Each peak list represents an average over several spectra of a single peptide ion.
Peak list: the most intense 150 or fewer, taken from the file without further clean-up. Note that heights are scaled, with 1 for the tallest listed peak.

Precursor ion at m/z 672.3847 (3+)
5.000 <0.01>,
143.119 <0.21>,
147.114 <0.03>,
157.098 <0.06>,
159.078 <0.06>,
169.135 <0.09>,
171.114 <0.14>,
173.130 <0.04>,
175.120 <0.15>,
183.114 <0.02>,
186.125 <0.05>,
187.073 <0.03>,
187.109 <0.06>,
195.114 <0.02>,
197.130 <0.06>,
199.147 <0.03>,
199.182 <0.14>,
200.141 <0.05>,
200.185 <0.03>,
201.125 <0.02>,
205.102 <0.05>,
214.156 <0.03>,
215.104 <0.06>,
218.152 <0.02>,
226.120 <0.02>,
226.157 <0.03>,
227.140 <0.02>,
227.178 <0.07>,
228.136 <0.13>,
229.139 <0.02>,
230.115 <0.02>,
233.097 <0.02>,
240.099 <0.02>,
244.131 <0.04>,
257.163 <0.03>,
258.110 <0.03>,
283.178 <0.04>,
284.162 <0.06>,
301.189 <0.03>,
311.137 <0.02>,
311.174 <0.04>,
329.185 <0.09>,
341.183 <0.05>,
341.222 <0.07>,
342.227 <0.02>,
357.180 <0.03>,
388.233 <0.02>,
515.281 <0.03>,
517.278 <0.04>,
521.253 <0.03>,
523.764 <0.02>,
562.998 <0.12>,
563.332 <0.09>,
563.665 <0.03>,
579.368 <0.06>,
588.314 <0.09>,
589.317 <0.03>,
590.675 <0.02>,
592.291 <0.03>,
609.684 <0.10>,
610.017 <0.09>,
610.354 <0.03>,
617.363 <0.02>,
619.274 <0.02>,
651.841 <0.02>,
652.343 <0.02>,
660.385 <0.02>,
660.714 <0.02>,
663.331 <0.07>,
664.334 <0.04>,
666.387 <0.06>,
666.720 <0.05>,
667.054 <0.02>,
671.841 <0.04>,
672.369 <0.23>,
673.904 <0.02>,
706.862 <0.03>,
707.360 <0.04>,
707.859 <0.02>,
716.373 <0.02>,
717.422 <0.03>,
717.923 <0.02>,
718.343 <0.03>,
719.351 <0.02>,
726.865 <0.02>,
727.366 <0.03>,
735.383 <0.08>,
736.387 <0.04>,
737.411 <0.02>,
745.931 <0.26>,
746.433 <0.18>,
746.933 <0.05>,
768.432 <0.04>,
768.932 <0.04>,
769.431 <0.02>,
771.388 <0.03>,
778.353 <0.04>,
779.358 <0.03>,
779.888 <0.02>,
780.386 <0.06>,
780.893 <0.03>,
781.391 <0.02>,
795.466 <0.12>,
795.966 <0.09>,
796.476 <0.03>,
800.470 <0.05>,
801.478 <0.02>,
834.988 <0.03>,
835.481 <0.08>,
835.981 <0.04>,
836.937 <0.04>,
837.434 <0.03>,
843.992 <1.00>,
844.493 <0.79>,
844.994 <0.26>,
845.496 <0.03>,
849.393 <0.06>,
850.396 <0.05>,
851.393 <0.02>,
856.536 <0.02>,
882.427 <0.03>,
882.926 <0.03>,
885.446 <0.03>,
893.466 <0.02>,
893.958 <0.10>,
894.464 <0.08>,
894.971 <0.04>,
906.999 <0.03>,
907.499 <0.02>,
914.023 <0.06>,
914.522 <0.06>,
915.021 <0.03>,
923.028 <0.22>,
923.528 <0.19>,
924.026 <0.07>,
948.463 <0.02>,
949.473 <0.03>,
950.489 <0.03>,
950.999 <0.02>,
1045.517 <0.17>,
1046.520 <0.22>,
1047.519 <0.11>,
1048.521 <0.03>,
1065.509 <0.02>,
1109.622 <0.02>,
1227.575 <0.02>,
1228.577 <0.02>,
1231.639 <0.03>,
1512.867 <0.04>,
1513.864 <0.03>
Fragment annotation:
- 143.119: a2
- 157.098: internal VG
- 159.078: internal GT
- 169.135: internal PV-CO
- 171.114: b2
- 173.130: internal SL-CO
- 175.120: y1
- 183.114: internal SL-H2O
- 197.130: internal PV
- 199.182: internal LL-CO
- 200.141: a3
- 200.185: internal LL-CO 13C
- 201.125: internal SL
- 226.120: internal VGS-H2O
- 227.178: internal LL
- 228.136: b3
- 229.139: b3 13C
- 244.131: internal VGS
- 301.189: a4
- 311.174: b4-H2O
- 329.185: b4
- 341.183: internal PVGS
- 579.368: y4
- 617.363: y10 2+
- 666.387: precursor-H2O 3+
- 666.720: precursor-H2O 3+ 13C
- 667.054: precursor-H2O 3+ 13C2
- 717.422: y12 2+
- 717.923: y12 2+ 13C
- 737.411: y13-NH3 2+
- 745.931: y13 2+
- 746.433: y13 2+ 13C
- 746.933: y13 2+ 13C2
- 795.466: y14 2+
- 795.966: y14 2+ 13C
- 796.476: y14 2+ 13C2
- 834.988: y15-H2O 2+
- 835.481: y15-NH3 2+
- 835.981: y15-NH3 2+ 13C
- 843.992: y15 2+
- 844.493: y15 2+ 13C
- 844.994: y15 2+ 13C2
- 845.496: y15 2+ 13C3
- 914.023: y17-H2O 2+
- 914.522: y17-H2O 2+ 13C
- 915.021: y17-H2O 2+ 13C2
- 923.028: y17 2+
- 923.528: y17 2+ 13C
- 924.026: y17 2+ 13C2
Proposed peptide: GLGTPVGSLLVGNRDYIKR (99%)
Modified residues: none
Calculated monoisotopic mass: 2014.1324 Da
Share of listed intensity explained: 57%
Protein match: Low specificity L-threonine aldolase (ltaE, P75823)
Location: 198-216
Organism: Escherichia coli

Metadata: The sample material stems from Escherichia coli. Fragmentation = HCD.